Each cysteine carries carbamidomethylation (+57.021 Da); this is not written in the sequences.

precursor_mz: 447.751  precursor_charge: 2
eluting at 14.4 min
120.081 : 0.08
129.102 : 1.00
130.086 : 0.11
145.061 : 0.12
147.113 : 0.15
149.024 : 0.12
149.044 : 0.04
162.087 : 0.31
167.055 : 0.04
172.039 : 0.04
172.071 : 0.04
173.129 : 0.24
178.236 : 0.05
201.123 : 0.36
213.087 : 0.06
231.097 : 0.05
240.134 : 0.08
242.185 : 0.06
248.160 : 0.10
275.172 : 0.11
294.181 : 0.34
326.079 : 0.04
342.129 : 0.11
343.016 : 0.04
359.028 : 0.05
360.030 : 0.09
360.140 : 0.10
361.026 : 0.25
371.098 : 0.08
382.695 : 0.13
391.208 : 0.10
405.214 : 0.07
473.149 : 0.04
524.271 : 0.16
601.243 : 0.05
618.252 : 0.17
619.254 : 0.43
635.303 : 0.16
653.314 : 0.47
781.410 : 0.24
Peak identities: {"imm(F)": 120.08, "y1-H2O": 129.10, "y1-NH3": 130.09, "y1": 147.11, "b2": 242.19, "y2": 294.18, "internal-ETE-H2O": 342.13, "internal-ETE": 360.14, "y6-NH3(2+)": 382.70, "y6(2+)": 391.21, "y3-H2O": 405.21, "y4": 524.27, "y5-H2O": 635.30, "y5": 653.31, "y6": 781.41}
Likeliest peptide: LKETEFK (confidence 99%)
Modified residues: none; Molecular formula: C41H67N9O13; Theoretical neutral mass: 893.4858 Da; Intensity explained: 52%; Bond coverage: 5 of 6; Measured neutral mass: 893.487 Da; Stretches of unproven order: T4-E5

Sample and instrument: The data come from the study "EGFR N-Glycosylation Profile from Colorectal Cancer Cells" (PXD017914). The specimen is from Homo sapiens. Recorded for this sample: material: EGFR immunoprecipitate from colorectal cancer cells (in-gel digest); extract: EGFR immunoprecipitation, ~170 kDa gel band. enzyme=trypsin. Spectra were recorded on Orbitrap Fusion using HCD fragmentation.